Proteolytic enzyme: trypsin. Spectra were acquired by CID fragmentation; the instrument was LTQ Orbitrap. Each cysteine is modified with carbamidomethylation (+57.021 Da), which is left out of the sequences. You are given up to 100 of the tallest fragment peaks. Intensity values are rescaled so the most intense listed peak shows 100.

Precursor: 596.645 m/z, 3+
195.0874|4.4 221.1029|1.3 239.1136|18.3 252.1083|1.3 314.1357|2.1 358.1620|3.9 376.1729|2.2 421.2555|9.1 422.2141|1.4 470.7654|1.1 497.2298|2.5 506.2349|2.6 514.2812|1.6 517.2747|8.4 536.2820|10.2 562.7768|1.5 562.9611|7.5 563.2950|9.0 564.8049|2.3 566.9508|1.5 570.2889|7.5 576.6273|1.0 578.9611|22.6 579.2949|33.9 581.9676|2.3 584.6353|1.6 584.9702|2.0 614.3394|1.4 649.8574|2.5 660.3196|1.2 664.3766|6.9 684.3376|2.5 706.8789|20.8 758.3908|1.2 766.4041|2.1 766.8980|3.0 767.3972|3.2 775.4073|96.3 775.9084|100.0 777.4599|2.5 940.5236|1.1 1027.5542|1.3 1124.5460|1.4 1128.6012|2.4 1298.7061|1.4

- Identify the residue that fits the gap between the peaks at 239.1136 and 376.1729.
  Taking the difference yields 137.0593, in agreement with histidine (H), residue mass 137.0589.

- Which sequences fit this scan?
  THHNAVTSYLKDVFR, 0.99

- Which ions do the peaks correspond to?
  221.1029 b(2)-H2O | 239.1136 b(2) | 252.1083 internal HN | 358.1620 b(3)-H2O | 376.1729 b(3) | 421.2555 y(3) | 422.2141 internal HNAV | 470.7654 y(7)²⁺ | 497.2298 b(9)-H2O²⁺ | 506.2349 b(9)²⁺ | 514.2812 y(8)²⁺ | 517.2747 y(13)³⁺ | 536.2820 y(4) | 562.7768 b(10)²⁺ | 562.9611 y(14)³⁺ | 563.2950 y(14)³⁺ M+1 | 564.8049 y(9)²⁺ | 614.3394 y(10)²⁺ | 649.8574 y(11)²⁺ | 660.3196 b(6) | 664.3766 y(5) | 684.3376 b(12)²⁺ | 706.8789 y(12)²⁺ | 766.4041 y(13)-H2O²⁺ | 766.8980 y(13)-NH3²⁺ | 767.3972 y(13)-NH3²⁺ M+1 | 775.4073 y(13)²⁺ | 775.9084 y(13)²⁺ M+1 | 777.4599 y(6) | 940.5236 y(7) | 1027.5542 y(8) | 1124.5460 b(10) | 1128.6012 y(9) | 1298.7061 y(11)